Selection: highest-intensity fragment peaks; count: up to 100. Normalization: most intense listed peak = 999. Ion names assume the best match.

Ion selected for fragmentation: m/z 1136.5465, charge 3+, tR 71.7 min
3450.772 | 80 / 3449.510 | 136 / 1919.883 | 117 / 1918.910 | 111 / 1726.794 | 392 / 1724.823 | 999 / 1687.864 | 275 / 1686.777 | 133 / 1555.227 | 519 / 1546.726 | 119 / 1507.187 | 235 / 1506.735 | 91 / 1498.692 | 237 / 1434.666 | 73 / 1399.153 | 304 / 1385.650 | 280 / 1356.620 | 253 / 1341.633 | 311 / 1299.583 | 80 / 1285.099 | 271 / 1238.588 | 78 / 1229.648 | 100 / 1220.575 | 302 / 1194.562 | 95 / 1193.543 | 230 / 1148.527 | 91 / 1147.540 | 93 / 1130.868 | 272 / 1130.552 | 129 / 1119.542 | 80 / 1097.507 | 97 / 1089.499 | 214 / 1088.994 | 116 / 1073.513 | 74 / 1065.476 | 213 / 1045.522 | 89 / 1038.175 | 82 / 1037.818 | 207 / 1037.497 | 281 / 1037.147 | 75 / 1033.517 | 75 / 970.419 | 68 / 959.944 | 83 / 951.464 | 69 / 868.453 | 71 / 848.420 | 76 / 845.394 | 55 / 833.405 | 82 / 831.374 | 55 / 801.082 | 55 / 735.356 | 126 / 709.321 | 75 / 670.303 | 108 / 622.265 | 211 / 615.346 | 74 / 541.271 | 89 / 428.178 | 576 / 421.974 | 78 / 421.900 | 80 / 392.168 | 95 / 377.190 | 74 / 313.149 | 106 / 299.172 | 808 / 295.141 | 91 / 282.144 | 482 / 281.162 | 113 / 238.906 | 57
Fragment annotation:
1724.823  y16+
299.172  b3+
428.178  int(PSQD)
1555.227  y27++
282.144  b3-NH3+
1341.633  y23++
1399.153  y24++
1220.575  y21++
1130.868  parent-NH3+++
1285.099  y22++
1356.620  y12+
1193.543  y11+
1089.499  y19-NH3++ 13C
1065.476  y9+
622.265  y5+
1130.552  parent-H2O+++
735.356  y6+
1546.726  y27-NH3++
1088.994  y19-NH3++
281.162  b3-H2O+
1918.910  y17+
670.303  y12-NH3++
313.149  int(PSQ)
1097.507  y19++
392.168  y3+
295.141  int(PSQ-H2O)
959.944  y17++
833.405  b14-H2O++
848.420  y7+
1037.147  y27+++
709.321  b7-NH3+
Peptide: QGLPSQDLEFVQFH[+57.0215]PTGIYGAGC[+57.0215]LITEGC[+57.0215]R (prob. 90%)
PTMs: carbamidomethylation on H14, carbamidomethylation on C23 and carbamidomethylation on C29 | Chemical formula: C149H227N41O47S2 | Precursor error: +3.0 ppm | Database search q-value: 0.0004 | Precursor neutral mass: 3406.618 Da

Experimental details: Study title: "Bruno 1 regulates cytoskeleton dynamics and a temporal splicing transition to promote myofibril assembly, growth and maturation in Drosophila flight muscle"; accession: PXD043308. The sample was obtained from Drosophila melanogaster. The sample: material: flight muscle. Digestion enzyme: trypsin. Setup: Q Exactive HF, HCD.